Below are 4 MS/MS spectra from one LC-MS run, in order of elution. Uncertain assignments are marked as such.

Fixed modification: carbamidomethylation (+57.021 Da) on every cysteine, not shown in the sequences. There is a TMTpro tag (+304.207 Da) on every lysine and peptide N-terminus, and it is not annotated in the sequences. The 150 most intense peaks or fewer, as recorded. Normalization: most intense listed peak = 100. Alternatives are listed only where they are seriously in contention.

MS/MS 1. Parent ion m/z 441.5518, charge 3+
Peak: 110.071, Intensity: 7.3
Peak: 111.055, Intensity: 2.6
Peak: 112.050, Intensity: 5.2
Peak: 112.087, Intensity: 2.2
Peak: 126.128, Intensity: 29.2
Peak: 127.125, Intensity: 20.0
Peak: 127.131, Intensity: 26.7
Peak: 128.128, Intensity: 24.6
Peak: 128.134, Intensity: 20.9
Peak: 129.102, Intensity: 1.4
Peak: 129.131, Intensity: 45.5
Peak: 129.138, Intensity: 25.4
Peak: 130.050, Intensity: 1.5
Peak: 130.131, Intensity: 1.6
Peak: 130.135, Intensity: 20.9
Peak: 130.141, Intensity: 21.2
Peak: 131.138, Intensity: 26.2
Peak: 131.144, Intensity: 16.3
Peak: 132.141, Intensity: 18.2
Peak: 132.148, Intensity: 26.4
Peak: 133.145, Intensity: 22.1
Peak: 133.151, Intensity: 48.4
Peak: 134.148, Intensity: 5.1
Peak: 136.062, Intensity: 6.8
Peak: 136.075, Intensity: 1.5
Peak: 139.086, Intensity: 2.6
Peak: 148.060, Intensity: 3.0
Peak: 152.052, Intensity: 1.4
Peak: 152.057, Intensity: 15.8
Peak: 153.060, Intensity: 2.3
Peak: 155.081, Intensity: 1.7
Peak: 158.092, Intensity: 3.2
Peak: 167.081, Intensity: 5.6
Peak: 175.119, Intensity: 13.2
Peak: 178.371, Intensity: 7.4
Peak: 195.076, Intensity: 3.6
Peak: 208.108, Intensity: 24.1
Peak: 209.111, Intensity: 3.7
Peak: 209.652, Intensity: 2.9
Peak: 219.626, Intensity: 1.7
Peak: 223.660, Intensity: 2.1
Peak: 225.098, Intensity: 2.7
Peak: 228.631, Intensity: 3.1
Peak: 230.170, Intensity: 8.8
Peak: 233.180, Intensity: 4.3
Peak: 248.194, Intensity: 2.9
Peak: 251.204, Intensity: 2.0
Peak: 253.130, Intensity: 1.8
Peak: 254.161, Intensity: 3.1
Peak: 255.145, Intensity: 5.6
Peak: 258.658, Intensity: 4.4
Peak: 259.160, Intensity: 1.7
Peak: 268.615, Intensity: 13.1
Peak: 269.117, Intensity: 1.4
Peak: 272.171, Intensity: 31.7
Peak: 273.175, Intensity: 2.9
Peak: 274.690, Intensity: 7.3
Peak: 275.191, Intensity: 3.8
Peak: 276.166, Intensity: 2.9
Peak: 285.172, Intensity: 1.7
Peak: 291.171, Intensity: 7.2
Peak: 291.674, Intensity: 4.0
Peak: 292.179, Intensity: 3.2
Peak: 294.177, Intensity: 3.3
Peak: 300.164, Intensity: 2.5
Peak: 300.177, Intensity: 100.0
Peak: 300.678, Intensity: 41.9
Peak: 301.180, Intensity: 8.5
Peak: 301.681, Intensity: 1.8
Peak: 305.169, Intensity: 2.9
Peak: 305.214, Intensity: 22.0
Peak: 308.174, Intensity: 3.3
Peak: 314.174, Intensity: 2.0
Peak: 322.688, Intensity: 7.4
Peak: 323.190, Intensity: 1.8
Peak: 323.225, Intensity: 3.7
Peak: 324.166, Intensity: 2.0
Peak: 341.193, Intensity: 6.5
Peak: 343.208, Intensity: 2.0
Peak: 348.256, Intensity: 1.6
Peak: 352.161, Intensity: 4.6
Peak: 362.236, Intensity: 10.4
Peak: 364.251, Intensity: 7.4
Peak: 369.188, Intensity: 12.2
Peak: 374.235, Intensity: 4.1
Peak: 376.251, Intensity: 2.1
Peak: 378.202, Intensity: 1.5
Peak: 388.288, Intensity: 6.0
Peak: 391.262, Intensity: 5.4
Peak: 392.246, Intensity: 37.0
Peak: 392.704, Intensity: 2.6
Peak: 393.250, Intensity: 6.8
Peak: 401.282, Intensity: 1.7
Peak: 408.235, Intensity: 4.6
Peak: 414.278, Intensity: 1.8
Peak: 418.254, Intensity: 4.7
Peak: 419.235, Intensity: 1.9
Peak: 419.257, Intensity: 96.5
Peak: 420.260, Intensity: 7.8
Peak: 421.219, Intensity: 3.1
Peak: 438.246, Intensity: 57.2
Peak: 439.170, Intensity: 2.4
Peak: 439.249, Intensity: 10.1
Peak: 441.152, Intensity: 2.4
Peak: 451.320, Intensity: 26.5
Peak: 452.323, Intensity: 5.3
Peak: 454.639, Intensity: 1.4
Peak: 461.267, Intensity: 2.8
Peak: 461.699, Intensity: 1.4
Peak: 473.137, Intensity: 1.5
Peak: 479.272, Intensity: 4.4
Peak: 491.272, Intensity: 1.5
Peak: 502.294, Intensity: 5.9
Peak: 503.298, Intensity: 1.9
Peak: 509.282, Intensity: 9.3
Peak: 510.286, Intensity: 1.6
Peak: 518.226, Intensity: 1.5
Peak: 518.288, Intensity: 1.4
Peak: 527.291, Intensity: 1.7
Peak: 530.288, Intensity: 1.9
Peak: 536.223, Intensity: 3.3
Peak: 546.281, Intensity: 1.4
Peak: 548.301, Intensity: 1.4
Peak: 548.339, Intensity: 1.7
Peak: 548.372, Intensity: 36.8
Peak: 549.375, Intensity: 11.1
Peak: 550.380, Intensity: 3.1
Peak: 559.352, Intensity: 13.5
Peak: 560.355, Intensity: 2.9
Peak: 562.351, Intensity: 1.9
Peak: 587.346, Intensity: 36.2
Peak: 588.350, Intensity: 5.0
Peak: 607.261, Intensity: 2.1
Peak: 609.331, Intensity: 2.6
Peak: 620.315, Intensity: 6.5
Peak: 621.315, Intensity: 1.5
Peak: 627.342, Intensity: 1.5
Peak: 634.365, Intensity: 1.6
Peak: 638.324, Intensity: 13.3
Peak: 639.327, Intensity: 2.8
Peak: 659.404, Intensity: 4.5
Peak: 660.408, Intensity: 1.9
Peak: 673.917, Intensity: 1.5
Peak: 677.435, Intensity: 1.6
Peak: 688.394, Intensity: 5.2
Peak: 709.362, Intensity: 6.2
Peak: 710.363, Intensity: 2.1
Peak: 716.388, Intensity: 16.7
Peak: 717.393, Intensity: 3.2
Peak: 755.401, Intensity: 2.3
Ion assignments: imm(R-17) 112.09; tag reporter 126.13; tag reporter 127.13; tag reporter 127.13; tag reporter 128.13; tag reporter 128.13; tag reporter 129.13; tag reporter 129.14; tag reporter 130.13; tag reporter 130.14; tag reporter 130.14; tag reporter 131.14; tag reporter 131.14; tag reporter 132.14; tag reporter 132.15; tag reporter 133.15; tag reporter 133.15; tag reporter 134.15; y(1)-17 158.09; y(1) 175.12; y(4)-98^2 219.63; y(2)-18 254.16; y(2)-17 255.15; y(4)^2 268.62; y(4)^2 M+1 269.12; y(2) 272.17; y(2) M+1 273.18; intact tag 305.21; y(3)-98 341.19; b(1) 362.24; a(2) 391.26; b(2) 419.26; b(2) M+1 420.26; y(4)-98 438.25; y(3) 439.17; y(4)-98 M+1 439.25; y(5)-98 509.28; y(5)-98 M+1 510.29; y(4) 536.22; a(4) 559.35; a(4) M+1 560.36; b(4) 587.35; b(4) M+1 588.35; y(5) 607.26; y(6)-98 638.32; y(6)-98 M+1 639.33; a(5) 688.39; y(7)-98 709.36; y(7)-98 M+1 710.36; b(5) 716.39; b(5) M+1 717.39
Sequence: GGPAEAPS(ph)PR
P(correct): 0.99

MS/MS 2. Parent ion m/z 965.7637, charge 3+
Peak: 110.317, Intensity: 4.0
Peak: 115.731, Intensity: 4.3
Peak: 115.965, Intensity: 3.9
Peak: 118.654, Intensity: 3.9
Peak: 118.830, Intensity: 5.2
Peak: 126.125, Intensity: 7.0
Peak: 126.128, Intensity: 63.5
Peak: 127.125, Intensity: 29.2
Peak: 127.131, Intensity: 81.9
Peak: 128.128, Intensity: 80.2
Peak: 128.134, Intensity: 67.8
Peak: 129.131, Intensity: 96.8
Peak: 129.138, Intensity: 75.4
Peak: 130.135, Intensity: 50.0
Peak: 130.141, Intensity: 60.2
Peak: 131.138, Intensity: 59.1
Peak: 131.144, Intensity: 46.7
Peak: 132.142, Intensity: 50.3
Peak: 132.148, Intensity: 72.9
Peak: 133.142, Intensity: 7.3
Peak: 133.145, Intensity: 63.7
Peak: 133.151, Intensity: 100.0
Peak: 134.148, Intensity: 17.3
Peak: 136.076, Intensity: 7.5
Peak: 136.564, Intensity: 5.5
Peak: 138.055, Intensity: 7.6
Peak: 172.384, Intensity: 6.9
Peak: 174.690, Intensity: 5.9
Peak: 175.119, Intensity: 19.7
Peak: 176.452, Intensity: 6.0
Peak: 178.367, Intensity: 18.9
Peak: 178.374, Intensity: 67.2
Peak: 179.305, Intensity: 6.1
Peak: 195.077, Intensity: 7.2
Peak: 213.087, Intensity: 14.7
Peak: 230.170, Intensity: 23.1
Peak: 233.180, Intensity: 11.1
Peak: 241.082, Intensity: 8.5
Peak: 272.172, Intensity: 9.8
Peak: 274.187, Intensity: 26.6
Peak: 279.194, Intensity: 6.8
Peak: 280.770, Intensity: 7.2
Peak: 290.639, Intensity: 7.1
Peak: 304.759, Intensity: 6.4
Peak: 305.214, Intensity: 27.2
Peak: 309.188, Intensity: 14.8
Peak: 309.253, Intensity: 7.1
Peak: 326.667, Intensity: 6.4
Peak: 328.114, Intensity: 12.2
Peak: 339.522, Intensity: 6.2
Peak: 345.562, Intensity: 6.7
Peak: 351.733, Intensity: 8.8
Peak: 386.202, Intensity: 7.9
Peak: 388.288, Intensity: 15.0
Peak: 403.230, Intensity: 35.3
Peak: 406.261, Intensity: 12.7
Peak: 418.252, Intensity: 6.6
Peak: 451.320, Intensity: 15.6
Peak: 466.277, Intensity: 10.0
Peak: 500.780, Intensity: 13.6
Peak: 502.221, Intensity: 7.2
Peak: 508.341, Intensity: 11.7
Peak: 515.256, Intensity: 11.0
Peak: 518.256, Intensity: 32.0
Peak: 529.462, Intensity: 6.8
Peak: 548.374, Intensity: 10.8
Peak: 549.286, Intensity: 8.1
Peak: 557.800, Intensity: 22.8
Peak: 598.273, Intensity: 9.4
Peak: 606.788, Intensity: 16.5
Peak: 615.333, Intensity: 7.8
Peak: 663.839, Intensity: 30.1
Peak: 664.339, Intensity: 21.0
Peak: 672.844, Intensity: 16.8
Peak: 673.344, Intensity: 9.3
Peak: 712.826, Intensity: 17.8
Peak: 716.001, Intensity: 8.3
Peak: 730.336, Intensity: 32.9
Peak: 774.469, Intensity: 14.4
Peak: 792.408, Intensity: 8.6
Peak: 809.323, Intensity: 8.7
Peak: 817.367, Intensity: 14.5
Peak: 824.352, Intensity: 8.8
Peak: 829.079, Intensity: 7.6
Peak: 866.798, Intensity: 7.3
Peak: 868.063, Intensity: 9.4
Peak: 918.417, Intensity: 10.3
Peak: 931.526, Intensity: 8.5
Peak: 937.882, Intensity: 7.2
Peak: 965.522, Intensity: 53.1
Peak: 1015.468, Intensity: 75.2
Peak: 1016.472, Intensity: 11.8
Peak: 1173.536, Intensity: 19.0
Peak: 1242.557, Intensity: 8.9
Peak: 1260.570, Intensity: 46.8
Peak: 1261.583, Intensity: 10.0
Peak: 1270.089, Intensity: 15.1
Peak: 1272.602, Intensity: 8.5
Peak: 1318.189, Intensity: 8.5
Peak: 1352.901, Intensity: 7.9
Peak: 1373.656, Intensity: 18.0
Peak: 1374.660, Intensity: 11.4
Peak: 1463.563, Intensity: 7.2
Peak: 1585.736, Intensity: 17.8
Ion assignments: tag reporter 126.13; tag reporter 126.13; tag reporter 127.13; tag reporter 127.13; tag reporter 128.13; tag reporter 128.13; tag reporter 129.13; tag reporter 129.14; tag reporter 130.14; tag reporter 130.14; tag reporter 131.14; tag reporter 131.14; tag reporter 132.14; tag reporter 132.15; tag reporter 133.14; tag reporter 133.15; tag reporter 133.15; tag reporter 134.15; y(1) 175.12; internal PD 213.09; y(2) 274.19; intact tag 305.21; b(3)-98^2 309.19; internal PDD 328.11; y(3)-17 386.20; y(3) 403.23; b(6)^2 515.26; y(4) 518.26; b(8)-98^2 606.79; b(10)-98^2 712.83; y(6) 730.34; y(7) 817.37; y(8) 918.42; b(6)-98 931.53; y(9) 1015.47; y(9) M+1 1016.47; y(11) 1173.54; y(12)-18 1242.56; y(12) 1260.57; y(12) M+1 1261.58; y(13) 1373.66; y(13) M+1 1374.66; y(15) 1585.74
Sequence: S(ph)RSLSNS(ph)NPDISGTPTSPDDEVR
P(correct): 0.50
Alternative assignments: SRS(ph)LSNS(ph)NPDISGTPTSPDDEVR, 0.40; SRSLS(ph)NS(ph)NPDISGTPTSPDDEVR, 0.05
Positional isomers that this scan does not fully resolve.

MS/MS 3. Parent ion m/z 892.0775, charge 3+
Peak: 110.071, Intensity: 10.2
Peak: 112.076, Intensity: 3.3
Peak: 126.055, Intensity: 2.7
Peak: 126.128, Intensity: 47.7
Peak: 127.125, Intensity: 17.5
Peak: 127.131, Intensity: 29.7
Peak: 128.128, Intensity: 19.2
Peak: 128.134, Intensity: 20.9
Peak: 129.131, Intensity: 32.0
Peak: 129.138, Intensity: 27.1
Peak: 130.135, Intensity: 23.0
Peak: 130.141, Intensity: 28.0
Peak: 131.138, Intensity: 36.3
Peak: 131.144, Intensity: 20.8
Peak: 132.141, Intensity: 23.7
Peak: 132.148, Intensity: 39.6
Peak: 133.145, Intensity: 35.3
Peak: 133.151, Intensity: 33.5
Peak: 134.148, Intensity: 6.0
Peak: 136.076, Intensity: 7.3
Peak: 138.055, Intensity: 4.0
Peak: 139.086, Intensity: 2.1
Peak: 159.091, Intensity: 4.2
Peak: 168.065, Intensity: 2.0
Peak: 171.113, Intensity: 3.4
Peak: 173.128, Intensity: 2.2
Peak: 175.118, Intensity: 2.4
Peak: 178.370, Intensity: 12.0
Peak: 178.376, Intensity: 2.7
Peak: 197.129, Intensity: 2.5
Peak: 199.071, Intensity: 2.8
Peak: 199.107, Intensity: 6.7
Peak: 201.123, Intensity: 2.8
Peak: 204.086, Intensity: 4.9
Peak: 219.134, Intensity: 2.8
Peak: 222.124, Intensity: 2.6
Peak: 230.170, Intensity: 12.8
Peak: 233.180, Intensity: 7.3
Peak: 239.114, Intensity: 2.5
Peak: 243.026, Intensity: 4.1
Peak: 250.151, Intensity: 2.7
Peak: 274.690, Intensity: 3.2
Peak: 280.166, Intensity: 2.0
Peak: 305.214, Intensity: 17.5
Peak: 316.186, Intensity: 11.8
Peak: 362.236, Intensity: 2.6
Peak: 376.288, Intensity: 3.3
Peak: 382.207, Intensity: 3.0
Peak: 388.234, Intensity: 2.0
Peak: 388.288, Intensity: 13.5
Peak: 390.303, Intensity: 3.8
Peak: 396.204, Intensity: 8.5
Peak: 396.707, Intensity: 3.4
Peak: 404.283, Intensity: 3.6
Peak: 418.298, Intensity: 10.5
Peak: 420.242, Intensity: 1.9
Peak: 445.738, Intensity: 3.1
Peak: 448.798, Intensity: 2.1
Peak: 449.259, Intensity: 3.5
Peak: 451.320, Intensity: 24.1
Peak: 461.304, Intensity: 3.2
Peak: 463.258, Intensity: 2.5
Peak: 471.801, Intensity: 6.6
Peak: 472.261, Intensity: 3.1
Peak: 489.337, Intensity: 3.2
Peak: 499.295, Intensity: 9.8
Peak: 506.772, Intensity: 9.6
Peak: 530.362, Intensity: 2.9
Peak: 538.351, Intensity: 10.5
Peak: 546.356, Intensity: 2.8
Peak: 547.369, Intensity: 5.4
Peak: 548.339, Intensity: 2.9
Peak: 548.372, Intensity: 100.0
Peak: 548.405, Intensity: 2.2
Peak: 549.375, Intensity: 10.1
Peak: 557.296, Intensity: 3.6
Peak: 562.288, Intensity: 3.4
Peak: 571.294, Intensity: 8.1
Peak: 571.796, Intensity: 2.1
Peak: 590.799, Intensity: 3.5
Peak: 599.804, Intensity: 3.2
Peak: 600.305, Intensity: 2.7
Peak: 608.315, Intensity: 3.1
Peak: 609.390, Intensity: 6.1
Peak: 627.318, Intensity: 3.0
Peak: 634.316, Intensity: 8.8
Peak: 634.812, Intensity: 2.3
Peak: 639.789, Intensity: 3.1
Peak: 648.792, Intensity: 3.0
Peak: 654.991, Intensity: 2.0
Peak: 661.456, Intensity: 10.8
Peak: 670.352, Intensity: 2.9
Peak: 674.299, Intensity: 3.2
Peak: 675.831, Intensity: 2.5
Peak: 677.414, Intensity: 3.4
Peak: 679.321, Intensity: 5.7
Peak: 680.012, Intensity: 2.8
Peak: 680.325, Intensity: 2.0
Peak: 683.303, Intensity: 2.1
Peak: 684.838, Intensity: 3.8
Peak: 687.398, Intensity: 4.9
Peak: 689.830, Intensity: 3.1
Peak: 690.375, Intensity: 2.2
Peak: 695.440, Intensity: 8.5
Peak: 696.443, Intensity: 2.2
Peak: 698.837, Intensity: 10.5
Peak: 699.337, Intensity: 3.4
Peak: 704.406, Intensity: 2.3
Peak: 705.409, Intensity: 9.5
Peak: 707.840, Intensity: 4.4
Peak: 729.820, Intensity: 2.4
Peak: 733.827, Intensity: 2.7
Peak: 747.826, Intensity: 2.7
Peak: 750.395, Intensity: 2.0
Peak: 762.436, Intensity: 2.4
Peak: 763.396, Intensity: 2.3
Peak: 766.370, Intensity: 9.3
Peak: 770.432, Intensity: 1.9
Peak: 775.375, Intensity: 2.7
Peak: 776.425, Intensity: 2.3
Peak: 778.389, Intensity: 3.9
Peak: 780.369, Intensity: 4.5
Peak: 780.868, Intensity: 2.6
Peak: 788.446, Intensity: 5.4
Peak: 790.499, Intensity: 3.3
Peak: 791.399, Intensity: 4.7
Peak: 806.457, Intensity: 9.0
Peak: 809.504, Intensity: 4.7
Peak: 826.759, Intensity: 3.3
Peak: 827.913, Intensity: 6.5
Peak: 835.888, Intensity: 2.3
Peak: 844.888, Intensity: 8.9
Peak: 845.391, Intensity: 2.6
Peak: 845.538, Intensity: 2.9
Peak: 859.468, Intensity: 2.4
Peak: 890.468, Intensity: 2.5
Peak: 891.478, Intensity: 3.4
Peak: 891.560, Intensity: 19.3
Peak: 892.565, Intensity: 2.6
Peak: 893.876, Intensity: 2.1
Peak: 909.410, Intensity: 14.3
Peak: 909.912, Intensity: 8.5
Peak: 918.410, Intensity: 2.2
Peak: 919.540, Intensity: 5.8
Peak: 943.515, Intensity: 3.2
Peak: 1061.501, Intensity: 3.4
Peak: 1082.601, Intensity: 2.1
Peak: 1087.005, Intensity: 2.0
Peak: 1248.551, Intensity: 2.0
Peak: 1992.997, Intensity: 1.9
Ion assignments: imm(H) 110.07; tag reporter 126.13; tag reporter 127.13; tag reporter 127.13; tag reporter 128.13; tag reporter 128.13; tag reporter 129.13; tag reporter 129.14; tag reporter 130.14; tag reporter 130.14; tag reporter 131.14; tag reporter 131.14; tag reporter 132.14; tag reporter 132.15; tag reporter 133.15; tag reporter 133.15; tag reporter 134.15; imm(Y) 136.08; internal TH 239.11; y(2)^2 274.69; intact tag 305.21; a(1) 390.30; b(1) 418.30; y(1) 451.32; b(6)-18^2 463.26; b(6)^2 472.26; b(2) 489.34; b(7)-98^2 506.77; y(2)-18 530.36; y(2) 548.37; y(2) M+1 549.38; b(8)-98^2 571.29; b(8)-98^2 M+1 571.80; b(9)-98^2 599.80; b(9)-98^2 M+1 600.31; b(9)-18^2 639.79; b(9)^2 648.79; y(3) 661.46; a(4) 677.41; b(10)-18^2 683.30; b(4)-18 687.40; y(8)^2 689.83; b(4) 705.41; b(11)-98^2 707.84; b(11)-18^2 747.83; b(5)-18 788.45; y(4) 790.50; b(5) 806.46; b(13)-98^2 893.88; y(5) 919.54; b(6) 943.52
Sequence: IASETHS(ph)EGSEY(ph)EELPK
P(correct): 0.55
Alternative assignments: IASETHS(ph)EGS(ph)EYEELPK, 0.45
Positional isomers that this scan does not fully resolve.

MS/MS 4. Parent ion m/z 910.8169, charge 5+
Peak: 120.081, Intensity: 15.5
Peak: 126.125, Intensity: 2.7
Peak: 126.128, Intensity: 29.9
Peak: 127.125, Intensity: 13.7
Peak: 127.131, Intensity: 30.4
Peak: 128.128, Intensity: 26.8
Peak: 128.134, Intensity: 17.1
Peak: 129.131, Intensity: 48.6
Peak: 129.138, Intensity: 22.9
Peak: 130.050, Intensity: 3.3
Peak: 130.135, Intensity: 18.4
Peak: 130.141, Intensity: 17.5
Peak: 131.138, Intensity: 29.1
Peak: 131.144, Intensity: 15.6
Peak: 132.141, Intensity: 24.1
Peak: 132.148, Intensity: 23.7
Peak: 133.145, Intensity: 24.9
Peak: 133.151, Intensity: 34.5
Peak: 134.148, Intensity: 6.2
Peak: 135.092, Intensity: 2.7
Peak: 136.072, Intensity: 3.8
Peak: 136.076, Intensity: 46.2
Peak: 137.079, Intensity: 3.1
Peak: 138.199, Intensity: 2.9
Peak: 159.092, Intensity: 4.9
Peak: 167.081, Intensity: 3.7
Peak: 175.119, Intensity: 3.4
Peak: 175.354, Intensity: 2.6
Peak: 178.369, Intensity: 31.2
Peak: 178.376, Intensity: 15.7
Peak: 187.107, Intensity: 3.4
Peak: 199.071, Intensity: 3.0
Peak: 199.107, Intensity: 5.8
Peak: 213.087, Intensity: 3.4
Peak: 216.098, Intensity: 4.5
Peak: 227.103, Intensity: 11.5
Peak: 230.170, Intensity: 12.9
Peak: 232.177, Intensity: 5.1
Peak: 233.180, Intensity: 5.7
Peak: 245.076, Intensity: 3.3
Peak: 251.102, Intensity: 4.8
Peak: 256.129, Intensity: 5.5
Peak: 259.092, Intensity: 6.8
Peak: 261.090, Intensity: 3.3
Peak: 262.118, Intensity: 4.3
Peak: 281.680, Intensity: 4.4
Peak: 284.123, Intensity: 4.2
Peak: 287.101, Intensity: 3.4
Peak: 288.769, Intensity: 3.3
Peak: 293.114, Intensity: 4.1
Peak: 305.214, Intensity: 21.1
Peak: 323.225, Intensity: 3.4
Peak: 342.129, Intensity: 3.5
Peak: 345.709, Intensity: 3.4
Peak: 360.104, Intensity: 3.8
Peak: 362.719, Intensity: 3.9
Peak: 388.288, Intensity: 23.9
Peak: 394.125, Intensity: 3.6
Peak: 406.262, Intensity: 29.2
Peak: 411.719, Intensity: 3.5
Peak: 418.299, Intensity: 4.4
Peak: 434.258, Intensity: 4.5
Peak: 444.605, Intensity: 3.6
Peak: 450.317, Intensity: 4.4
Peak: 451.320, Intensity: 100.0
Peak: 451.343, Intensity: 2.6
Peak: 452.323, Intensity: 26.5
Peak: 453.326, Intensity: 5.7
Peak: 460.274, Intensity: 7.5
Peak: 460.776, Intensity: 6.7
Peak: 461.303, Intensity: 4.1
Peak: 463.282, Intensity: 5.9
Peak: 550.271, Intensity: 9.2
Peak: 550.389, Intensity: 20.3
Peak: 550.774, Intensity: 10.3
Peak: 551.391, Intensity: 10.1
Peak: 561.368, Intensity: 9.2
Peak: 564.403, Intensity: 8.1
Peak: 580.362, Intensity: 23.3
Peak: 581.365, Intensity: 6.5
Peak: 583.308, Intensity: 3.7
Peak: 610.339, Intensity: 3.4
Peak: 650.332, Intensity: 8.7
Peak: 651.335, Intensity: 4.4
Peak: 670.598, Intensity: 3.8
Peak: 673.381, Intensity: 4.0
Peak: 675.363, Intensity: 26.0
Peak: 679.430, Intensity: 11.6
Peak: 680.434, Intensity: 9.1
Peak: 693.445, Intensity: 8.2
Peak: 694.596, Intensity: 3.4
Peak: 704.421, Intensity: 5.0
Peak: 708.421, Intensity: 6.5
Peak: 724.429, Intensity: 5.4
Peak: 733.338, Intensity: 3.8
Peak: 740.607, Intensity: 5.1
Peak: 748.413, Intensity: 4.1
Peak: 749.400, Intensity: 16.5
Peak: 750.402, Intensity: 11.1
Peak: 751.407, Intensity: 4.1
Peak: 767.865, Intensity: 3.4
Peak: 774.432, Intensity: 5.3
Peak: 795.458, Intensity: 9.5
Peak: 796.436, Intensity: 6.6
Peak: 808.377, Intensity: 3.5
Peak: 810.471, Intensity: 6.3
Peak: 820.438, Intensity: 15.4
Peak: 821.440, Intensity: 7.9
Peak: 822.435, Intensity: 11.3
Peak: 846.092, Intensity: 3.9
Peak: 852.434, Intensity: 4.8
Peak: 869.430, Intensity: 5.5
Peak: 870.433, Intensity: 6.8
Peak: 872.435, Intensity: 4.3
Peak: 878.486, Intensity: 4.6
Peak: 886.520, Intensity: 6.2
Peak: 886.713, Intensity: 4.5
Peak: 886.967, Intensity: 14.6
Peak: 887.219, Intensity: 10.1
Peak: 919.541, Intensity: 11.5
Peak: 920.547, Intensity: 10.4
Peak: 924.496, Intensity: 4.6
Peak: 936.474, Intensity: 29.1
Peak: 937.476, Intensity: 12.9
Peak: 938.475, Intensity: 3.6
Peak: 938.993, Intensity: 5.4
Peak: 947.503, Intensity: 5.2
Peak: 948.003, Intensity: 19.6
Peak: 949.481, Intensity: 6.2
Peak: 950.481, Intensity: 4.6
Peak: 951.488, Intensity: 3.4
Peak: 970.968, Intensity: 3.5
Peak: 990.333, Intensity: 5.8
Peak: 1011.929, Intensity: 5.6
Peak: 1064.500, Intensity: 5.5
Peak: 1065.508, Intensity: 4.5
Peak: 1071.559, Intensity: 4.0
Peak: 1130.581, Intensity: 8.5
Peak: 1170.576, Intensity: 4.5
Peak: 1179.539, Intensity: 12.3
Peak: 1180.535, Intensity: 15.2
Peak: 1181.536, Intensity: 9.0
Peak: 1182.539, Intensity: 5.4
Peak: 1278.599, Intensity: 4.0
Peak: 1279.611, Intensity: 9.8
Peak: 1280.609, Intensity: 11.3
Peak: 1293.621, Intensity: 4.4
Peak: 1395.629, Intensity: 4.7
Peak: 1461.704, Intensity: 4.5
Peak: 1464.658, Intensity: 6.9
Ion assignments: imm(F) 120.08; tag reporter 126.13; tag reporter 126.13; tag reporter 127.13; tag reporter 127.13; tag reporter 128.13; tag reporter 128.13; tag reporter 129.13; tag reporter 129.14; tag reporter 130.14; tag reporter 130.14; tag reporter 131.14; tag reporter 131.14; tag reporter 132.14; tag reporter 132.15; tag reporter 133.15; tag reporter 133.15; tag reporter 134.15; imm(Y) 136.08; imm(Y) M+1 137.08; y(2)-18^2 281.68; intact tag 305.21; internal PDE 342.13; y(3)-18^2 345.71; internal DYD 394.13; b(1) 406.26; y(1) 451.32; y(1) M+1 452.32; y(1) M+2 453.33; y(2) 580.36; y(2) M+1 581.37; b(4) 675.36; y(3) 708.42; internal YQK 724.43; y(4) 795.46; b(5) 822.44; y(5) 924.50; b(6) 936.47; b(6) M+1 937.48; b(6) M+2 938.48; b(11)-17^2 938.99; b(11)^2 947.50; b(8) 1170.58; b(10) 1461.70
Sequence: TPGDFNYAYQKPENAAGS(ph)PDEEDYDYESQEK
P(correct): 0.55
Alternative assignments: TPGDFNYAYQKPENAAGSPDEEDYDY(ph)ESQEK, 0.20; TPGDFNYAYQKPENAAGSPDEEDY(ph)DYESQEK, 0.15
Positional isomers that this scan does not fully resolve.

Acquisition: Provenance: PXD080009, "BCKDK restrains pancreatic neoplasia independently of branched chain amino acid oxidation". The sample analysed here came from Mus musculus. Pancreas ground under liquid nitrogen, lysed with SDC, S-trap tryptic digestion, TMTpro 16-plex labelling, Fe-NTA phosphopeptide enrichment, nanoLC Orbitrap Fusion Lumos with FAIMS, DDA hrMS2. Experimental condition: material: pancreas tissue; extract: phosphopeptide enrichment (Fe-NTA). Proteolytic enzyme: trypsin. Data were collected with HCD fragmentation on Orbitrap Fusion Lumos.